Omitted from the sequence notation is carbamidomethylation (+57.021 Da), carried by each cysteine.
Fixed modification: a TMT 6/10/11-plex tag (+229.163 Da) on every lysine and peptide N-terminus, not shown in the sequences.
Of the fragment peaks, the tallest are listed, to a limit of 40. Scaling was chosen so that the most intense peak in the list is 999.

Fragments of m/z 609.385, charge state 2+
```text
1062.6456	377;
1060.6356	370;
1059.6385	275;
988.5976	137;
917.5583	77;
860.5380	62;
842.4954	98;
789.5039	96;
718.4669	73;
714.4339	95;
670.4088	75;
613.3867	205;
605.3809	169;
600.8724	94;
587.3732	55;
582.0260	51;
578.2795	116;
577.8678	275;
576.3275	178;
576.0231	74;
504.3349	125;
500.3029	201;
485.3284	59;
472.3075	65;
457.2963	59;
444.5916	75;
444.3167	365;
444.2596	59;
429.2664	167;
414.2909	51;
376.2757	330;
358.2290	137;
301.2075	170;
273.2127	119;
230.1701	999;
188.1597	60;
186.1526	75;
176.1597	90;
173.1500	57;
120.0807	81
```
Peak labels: y1 at 376.2757, y2 at 504.3349, y3 at 605.3809, y4 at 718.4669, y5 at 789.5039, y6 at 917.5583, b1 at 301.2075, b2 at 429.2664, b3 at 500.3029, b4 at 613.3867, b5 at 714.4339, b6 at 842.4954, y3-H2O at 587.3732, a1 at 273.2127, a3 at 472.3075, precursor-NH3^2 at 600.8724, cleaved tag at 230.1701
Peptide: AQALTQK (very high, 99%)
Chemical formula: C48[13C]8H98N12[15N]2O15; Matched intensity: 50%; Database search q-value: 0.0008; From protein: ATP-dependent zinc metalloprotease YME1L1 (Yme1l1, Q925S8); Position in protein: 221-227; Species: Rattus norvegicus; Residues whose order the peaks leave open: none

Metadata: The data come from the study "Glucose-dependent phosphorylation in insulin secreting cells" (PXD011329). The sample was obtained from Rattus norvegicus. The sample: strain: INS-1E; material: cell lysate; medium: Krebs-Ringer bicarbonate HEPES buffer; multiplexed conditions: high glucose 16.7 mM and low glucose 2.5 mM at 5, 30 and 60 min. Proteins were cut into peptides with trypsin. What were the spectra measured on? LTQ Orbitrap Elite.